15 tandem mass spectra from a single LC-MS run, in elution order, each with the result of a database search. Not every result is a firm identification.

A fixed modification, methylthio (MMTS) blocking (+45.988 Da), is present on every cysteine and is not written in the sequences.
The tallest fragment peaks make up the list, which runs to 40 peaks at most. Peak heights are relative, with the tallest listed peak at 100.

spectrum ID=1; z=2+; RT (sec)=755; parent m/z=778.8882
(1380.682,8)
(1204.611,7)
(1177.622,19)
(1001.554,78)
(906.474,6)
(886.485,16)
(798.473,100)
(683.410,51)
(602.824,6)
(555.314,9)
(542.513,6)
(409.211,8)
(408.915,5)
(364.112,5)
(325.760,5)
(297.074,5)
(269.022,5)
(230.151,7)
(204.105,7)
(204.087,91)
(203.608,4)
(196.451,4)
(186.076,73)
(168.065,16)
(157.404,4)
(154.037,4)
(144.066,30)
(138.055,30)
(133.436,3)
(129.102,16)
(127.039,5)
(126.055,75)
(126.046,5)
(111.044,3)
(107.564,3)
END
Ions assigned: none made
Top hit: not identified

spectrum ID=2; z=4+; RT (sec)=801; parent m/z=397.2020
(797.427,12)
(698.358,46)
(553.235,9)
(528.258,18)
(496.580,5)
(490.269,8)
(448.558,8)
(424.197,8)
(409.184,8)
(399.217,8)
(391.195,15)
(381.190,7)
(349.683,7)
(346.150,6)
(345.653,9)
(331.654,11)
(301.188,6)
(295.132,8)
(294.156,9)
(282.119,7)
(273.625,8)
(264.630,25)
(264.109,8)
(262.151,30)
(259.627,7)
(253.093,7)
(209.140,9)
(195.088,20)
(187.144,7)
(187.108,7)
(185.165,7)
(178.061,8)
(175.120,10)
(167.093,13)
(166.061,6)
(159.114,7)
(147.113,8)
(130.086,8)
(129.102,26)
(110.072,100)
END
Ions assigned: none made
Top hit: no confident match

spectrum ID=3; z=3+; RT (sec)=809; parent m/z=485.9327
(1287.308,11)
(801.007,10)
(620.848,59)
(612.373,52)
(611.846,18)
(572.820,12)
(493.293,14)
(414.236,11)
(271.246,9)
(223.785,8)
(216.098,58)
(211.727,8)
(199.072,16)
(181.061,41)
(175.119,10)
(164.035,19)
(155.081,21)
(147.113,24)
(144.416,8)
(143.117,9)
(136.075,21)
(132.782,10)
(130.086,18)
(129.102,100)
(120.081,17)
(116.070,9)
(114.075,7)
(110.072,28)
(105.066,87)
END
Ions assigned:
ion	m/z
y1-H2O	129.10
y13++	620.85
b2	216.10
y6	612.37
y1	147.11
y13-H2O++	611.85
y1-NH3	130.09
b2-NH3	199.07
y10++	493.29
y13+++	414.24
Top hit: SQPGTSSAKPPSALK - 90%
Mods: none
Formula: C62H106N18O22
Calculated monoisotopic mass: 1454.7729 Da
Error: +2.3 ppm

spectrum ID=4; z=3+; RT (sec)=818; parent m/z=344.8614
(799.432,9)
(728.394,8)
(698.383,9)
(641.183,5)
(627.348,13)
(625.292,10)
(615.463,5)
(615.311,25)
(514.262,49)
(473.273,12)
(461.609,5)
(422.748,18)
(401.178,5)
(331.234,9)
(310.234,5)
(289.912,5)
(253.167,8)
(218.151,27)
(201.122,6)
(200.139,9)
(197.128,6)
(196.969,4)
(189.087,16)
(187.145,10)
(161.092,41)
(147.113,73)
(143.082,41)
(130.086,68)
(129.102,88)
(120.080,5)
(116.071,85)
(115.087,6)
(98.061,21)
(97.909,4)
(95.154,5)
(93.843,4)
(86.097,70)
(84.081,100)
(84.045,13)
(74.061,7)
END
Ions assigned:
ion	m/z
imm(K-NH3)	84.08
y1-H2O	129.10
y1	147.11
imm(L/I)	86.10
y1-NH3	130.09
internal LRED	514.26
a2	161.09
y2	218.15
y7++	422.75
b2	189.09
imm(E-H2O)	84.05
y8++	473.27
y3	331.23
y2-H2O	200.14
y1++	74.06
y2-NH3	201.12
internal RED	401.18
Top hit: STLREDIAK - 90%
Mods: none
Formula: C43H77N13O16
Calculated monoisotopic mass: 1031.5611 Da
Error: +1.2 ppm

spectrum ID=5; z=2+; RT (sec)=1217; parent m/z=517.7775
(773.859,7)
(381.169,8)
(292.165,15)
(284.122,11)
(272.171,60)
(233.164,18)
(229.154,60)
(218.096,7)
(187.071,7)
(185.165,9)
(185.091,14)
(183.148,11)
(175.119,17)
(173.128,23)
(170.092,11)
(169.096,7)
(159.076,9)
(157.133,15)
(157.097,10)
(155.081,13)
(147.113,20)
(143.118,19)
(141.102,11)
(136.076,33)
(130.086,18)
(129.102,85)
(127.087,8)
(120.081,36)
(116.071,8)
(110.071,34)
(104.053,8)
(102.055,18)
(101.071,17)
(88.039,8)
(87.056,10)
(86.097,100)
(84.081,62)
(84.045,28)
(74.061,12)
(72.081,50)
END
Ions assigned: none made
Top hit: no peptide assigned

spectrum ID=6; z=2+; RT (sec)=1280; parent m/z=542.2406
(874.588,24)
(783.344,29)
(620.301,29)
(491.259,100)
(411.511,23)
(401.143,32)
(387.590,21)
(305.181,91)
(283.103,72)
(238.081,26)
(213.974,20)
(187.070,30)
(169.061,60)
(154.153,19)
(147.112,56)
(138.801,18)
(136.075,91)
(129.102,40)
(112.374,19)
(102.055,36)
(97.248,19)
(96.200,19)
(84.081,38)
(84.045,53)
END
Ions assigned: none made
Top hit: no confident match

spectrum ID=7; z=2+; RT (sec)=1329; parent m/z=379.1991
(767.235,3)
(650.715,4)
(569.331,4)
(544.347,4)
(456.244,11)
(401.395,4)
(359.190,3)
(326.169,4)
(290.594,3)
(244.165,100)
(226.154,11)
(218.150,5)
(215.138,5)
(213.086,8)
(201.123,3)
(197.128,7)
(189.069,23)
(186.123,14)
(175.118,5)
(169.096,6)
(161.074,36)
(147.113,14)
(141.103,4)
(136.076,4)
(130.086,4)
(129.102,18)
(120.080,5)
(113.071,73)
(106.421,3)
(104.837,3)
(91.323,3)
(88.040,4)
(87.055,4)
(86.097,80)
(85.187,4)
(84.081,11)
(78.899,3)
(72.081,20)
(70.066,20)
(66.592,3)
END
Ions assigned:
ion	m/z
y2	244.17
imm(L/I)	86.10
a2	161.07
b2	189.07
imm(P)	70.07
y1-H2O	129.10
y1	147.11
imm(K-NH3)	84.08
y4	456.24
y2-H2O	226.15
internal PD	213.09
imm(D)	88.04
y5	569.33
y1-NH3	130.09
internal LPD	326.17
y3	359.19
Top hit: GMLPDPK - 90%
Mods: none
Formula: C33H56N8O10S
Calculated monoisotopic mass: 756.3840 Da
Error: -0.5 ppm

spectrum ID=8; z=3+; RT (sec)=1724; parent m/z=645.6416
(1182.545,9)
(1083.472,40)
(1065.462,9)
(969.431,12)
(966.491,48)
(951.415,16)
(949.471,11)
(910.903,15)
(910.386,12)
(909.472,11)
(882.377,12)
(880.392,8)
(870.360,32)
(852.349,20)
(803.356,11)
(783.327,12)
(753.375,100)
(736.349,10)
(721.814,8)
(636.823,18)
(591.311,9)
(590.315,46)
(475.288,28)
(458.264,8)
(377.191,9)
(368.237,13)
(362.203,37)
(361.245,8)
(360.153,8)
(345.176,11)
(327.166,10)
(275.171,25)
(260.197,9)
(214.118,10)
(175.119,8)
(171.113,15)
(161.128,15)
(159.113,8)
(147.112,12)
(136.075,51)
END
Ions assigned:
ion	m/z
y7	753.38
imm(Y)	136.08
y3	275.17
y1	147.11
y7-NH3	736.35
y7++	377.19
b10	1182.55
b5	591.31
Top hit: LTM(ox)KTTEMETSYDLGAK - 25%; LTMKTTEM(ox)ETSYDLGAK - 10%; something unlisted - 65%
The fragments leave the site open.

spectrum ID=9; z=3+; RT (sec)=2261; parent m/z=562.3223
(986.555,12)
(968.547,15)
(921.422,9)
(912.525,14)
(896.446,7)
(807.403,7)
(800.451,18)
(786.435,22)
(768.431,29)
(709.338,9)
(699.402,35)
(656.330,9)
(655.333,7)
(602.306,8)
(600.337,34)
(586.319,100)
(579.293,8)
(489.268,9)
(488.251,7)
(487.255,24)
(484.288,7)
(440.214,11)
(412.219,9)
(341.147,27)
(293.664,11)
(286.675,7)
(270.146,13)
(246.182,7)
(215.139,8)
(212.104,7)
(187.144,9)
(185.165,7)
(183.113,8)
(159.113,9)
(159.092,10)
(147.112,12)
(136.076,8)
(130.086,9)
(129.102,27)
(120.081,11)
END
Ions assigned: none made
Top hit: not identified

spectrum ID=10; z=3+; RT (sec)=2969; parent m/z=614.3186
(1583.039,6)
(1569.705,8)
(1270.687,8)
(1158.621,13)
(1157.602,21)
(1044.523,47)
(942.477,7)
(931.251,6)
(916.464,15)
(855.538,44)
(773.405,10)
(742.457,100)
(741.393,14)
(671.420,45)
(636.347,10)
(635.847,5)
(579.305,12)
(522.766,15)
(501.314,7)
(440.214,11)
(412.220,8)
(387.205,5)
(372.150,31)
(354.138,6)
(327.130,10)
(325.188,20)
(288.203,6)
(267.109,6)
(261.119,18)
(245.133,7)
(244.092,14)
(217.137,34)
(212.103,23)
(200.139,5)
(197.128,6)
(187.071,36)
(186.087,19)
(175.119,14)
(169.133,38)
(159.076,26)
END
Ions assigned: none made
Top hit: no reliable match

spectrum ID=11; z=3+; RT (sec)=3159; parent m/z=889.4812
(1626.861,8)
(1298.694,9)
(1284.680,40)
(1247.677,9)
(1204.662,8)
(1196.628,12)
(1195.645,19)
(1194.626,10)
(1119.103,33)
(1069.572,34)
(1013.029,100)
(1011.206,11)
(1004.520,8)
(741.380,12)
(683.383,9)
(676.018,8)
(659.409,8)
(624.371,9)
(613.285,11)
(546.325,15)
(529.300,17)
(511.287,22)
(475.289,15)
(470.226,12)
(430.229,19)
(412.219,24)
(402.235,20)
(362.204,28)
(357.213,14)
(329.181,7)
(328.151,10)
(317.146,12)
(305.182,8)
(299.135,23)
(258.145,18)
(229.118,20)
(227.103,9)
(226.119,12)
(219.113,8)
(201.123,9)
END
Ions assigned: none made
Top hit: unassigned

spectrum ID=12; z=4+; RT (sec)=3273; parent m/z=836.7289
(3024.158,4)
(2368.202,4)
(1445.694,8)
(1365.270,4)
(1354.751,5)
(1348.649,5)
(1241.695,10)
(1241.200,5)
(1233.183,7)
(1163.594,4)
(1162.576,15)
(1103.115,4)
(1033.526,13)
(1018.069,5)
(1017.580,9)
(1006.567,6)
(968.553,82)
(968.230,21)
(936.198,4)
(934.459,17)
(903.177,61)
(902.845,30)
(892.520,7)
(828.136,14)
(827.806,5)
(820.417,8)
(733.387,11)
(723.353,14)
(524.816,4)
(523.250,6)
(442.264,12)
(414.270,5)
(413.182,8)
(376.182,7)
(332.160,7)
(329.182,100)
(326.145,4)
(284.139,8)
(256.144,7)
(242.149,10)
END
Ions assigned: none made
Top hit: unassigned

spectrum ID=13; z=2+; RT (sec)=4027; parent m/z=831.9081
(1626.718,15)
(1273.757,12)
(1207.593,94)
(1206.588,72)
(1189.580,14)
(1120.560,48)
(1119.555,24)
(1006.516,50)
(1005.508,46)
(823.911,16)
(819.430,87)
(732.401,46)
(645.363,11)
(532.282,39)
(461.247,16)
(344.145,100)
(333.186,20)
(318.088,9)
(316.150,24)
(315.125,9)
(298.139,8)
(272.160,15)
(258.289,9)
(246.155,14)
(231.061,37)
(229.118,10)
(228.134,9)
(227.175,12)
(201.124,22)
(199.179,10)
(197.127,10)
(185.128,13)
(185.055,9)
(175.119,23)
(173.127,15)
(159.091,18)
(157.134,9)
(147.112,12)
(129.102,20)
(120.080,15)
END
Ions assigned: none made
Top hit: no peptide assigned

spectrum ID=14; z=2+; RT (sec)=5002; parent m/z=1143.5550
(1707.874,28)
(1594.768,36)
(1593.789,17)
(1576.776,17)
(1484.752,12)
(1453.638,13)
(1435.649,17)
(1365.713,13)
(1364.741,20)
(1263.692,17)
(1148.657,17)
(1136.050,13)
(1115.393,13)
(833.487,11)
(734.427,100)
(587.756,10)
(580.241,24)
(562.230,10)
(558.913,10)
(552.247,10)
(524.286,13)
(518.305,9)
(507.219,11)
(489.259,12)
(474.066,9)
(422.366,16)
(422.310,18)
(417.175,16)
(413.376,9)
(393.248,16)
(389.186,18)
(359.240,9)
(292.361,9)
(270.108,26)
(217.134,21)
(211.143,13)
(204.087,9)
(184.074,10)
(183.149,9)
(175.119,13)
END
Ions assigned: none made
Top hit: no reliable match

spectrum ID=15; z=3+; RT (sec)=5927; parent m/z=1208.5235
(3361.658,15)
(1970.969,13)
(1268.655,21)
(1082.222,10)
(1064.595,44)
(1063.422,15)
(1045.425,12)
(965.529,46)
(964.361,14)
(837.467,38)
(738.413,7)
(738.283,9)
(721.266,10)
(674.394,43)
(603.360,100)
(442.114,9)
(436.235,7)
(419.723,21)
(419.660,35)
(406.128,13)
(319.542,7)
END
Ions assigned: none made
Top hit: no reliable match

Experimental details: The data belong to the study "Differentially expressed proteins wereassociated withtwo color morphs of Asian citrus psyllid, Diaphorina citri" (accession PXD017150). Source species: Diaphorina citri. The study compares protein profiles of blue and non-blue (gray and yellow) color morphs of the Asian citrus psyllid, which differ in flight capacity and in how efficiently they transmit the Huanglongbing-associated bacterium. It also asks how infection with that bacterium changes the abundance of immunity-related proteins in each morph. Digested with trypsin. Instrument: Q Exactive.